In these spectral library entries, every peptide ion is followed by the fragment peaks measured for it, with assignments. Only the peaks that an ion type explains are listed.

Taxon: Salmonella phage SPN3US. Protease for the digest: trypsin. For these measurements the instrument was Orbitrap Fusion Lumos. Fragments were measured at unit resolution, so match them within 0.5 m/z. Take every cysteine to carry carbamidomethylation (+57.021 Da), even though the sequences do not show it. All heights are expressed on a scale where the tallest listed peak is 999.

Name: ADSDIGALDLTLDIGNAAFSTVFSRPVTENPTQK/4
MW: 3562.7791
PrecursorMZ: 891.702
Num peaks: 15
120.13 295 imm(F)
159.06 265 a2
187.13 375 b2
389.17 315 b4
473.20 243 y4
484.20 197 b5-H2O
502.27 245 b5
559.28 244 b6
630.22 302 b7
846.07 509 y15^2
919.70 642 y16^2
955.31 999 y17^2
990.66 237 y18^2
1047.56 233 y19^2
1059.44 264 y30^3
How sure: 0.99

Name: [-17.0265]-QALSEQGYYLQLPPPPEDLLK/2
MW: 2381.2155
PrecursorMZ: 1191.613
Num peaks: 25
136.14 76 imm(Y)
296.19 63 b3
365.24 75 b4-H2O
383.25 111 b4
494.25 132 b5-H2O
512.18 97 b5
513.16 44 b5 isotope
622.27 40 b6-H2O
640.26 74 b6
679.38 70 b7-H2O
697.33 561 b7
698.29 221 b7 isotope
714.38 61 y6
811.41 306 y7
812.47 135 y7 isotope
832.40 78 a8
842.36 50 b8-H2O
860.35 202 b8
861.35 93 b8 isotope
908.55 236 y8
909.53 136 y8 isotope
987.56 41 y9-H2O
1005.54 999 y9
1006.56 743 y9 isotope
1023.37 54 b9
How sure: 0.99

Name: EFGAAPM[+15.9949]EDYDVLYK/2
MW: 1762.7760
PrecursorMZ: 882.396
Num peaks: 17
120.16 158 imm(F)
129.16 453 y1-H2O
136.08 230 imm(Y)
147.10 418 y1
249.20 553 a2
259.20 531 b2-H2O
310.25 319 y2
316.18 495 b3-H2O
334.25 282 b3
387.20 544 b4-H2O
405.23 326 b4
423.28 239 y3
448.32 267 a5
458.27 167 b5-H2O or y7^2
522.42 221 y4
645.13 999 y10^2
1224.55 178 b11-H2O
How sure: 0.99

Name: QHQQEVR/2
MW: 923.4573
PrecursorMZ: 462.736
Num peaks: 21
110.17 185 imm(H)
158.07 127 y1-NH3
175.07 373 y1
248.17 524 b2-H2O
266.16 186 b2
274.21 468 y2
376.26 109 b3-H2O
377.15 160 b3-NH3
394.19 74 b3
399.02 550 y6^2
403.25 189 y3
453.67 999 precursor-H2O^2
531.33 381 y4
532.20 65 y4 isotope
633.36 128 b5-H2O
641.41 174 y5-H2O
642.39 283 y5-NH3
659.33 910 y5
660.32 59 y5 isotope
732.38 49 b6-H2O
796.47 70 y6
How sure: 0.99